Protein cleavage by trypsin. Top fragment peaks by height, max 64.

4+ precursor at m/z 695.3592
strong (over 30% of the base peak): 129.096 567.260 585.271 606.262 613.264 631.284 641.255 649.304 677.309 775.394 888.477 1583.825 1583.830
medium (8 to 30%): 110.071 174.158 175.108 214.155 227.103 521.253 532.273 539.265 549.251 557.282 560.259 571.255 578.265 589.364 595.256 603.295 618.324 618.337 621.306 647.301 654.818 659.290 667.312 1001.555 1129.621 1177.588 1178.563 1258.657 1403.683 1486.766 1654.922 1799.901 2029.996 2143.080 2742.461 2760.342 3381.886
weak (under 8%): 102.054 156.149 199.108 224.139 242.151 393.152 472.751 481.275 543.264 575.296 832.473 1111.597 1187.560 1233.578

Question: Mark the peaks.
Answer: y4 = 532.273; y5 = 647.301; y6 = 775.394; y7 = 888.477; y8 = 1001.555; y9 = 1129.621; y10 = 1258.657; y12 = 1486.766; y13 = 1583.830; y15 = 1799.901; y17 = 2029.996; y18 = 2143.080; b2 = 242.151; b2-H2O = 224.139; b5-H2O = 481.275; b6-H2O = 618.337; b8-H2O = 832.473; b11-H2O = 1177.588; b11-NH3 = 1178.563; b13-H2O = 1403.683; a2 = 214.155; imm(E) = 102.054; imm(H) = 110.071

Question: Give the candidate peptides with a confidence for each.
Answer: QLVSAHLTETDPEVEQIIKDEIDR [99%]

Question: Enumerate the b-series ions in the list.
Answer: b2.

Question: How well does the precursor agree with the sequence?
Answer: The error is -0.2 ppm, given a calculated m/z of 695.3594.